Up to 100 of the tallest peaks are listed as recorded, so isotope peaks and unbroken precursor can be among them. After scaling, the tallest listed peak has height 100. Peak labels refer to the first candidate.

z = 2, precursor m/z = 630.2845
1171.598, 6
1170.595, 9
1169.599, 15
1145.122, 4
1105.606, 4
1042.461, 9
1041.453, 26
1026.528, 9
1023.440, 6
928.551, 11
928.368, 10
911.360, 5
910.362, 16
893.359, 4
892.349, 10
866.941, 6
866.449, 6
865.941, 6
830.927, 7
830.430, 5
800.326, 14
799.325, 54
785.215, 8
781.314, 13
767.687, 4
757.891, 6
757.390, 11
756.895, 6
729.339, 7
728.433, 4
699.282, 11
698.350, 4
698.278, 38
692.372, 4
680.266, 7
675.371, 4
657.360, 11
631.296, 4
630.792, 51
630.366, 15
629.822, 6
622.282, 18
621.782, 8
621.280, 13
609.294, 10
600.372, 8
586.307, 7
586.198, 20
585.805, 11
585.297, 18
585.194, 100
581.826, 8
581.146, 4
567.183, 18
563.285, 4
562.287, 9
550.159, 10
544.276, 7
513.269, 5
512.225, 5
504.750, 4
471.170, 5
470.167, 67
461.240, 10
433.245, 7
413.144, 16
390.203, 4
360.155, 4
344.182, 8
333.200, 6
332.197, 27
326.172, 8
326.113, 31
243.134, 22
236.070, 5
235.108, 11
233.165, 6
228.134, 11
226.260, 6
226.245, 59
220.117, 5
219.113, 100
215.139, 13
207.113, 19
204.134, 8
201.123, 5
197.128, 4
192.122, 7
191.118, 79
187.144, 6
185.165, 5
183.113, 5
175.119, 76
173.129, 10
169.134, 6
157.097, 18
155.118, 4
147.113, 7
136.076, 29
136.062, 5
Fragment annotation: y1 +R (175.119), y2 +C(+47.98) (326.113), y3 +S (413.144), y4 +G (470.167), y5 +D (585.194), y6 +L (698.278), y7 +T (799.325), y8 +E (928.368), y9 +L (1041.453), b2 +AF (219.113), b3 +L (332.197), b4 +E (461.240), b5 +T (562.287), b6 +L (675.371), y5-18 (567.183), y6-18 (680.266), y7-18 (781.314), y8-18 (910.362), y9-18 (1023.440), y9-18^2 (512.225), b5-18 (544.276), b6-18 (657.360), a2 (191.118), a4 (433.245), parent-18^2 (621.280), internal-TL-28 (187.144), internal-TL-18 (197.128), internal-TL (215.139), internal-LE (243.134), internal-LET-18 (326.172), internal-LET (344.182), internal-FLE (390.203), a2+i (192.122), b2+i (220.117), b3+i (333.200), y4+i (471.170), b5+i (563.285), y5+i (586.198), parent-18^2+i (621.782), y6+i (699.282), y7+i (800.326), y8-18+i (911.360), y9+i (1042.461)
Leading candidate: AFLETLDGSC(+47.98)R
Confidence in the match: highly likely, 90%
Runners-up: none
Modified residues: trioxidation on C10
Elemental formula: C51H82N14O21S
Intensity explained: 62%
Neutral mass: 1258.554 Da

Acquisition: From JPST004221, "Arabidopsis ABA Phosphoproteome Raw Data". The sample analysed here came from Arabidopsis thaliana. Enzyme used for proteolysis: trypsin. Instrument used: Q Exactive. Fragmentation used: HCD.